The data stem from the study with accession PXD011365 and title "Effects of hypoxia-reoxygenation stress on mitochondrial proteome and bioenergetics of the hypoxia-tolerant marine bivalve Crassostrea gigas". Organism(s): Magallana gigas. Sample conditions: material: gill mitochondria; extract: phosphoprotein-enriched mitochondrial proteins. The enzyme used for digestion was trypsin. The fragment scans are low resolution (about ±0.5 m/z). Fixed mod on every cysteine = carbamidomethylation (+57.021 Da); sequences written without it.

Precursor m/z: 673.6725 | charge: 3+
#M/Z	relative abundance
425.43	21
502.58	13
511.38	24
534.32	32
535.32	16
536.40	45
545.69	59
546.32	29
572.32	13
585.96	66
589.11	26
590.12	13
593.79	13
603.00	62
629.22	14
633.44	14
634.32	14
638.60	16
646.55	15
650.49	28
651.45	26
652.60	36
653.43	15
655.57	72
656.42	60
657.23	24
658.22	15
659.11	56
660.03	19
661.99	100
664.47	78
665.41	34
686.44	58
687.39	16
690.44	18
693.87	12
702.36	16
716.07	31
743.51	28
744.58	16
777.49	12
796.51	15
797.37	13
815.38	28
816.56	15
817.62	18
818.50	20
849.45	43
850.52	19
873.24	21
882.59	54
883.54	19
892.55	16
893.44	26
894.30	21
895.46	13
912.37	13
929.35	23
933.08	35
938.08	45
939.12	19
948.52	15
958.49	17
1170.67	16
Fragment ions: 534.32 [y4], 633.44 [y5 +V], 690.44 [y6 +G], 777.49 [y7 +S], 892.55 [y8 +D], 545.69 [y10(2+) +PT], 603.00 [y11(2+) +N], 659.11 [y12(2+) +L], 716.07 [y13(2+) +I], 589.11 [b5], 702.36 [b6 +I], 815.38 [b7 +L], 929.35 [b8 +N], 693.87 [b13(2+)], 743.51 [b14(2+) +V], 912.37 [b8-NH3], 590.12 [b5 isotope], 816.56 [b7 isotope]
Peptide call: DETNEILNPTDSGVFLVR
Reliability: 0.99
Molecular formula: C87H139N23O32 | Calculated mass: 2017.9956 Da | Precursor error: +0.0 ppm | Bonds covered: 9 of 17 | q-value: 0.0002 | Neutral mass: 2017.996 Da